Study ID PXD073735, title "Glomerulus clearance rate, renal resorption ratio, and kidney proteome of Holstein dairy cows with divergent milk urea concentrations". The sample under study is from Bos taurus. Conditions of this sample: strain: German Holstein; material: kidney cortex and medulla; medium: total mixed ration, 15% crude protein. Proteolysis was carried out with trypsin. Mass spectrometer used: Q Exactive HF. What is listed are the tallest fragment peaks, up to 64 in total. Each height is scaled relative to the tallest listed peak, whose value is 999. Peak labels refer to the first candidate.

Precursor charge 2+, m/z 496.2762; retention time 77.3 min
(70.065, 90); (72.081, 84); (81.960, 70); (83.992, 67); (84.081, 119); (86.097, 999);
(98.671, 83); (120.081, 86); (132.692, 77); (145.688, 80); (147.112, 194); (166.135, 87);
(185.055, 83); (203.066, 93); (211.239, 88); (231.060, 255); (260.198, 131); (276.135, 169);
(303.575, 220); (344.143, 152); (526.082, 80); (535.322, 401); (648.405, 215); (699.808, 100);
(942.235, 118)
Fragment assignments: 84.081 imm K-NH3; 86.097 imm L/I; 120.081 imm F; 147.112 y1; 203.066 a2; 231.060 b2; 260.198 y2; 276.135 int(GFA); 344.143 b3; 535.322 y5; 648.405 y6
Ranking: {"DDLLGFALK": "confident"}
Modifications: none
Molecular formula: C46H74N10O14
Calculated monoisotopic mass: 990.5386 Da
Precursor mass error: -0.8 ppm
Source protein: Phosphoserine aminotransferase (PSAT1, A0A3S5ZPF7)
Position in protein: 282-290
Observed mass: 990.538 Da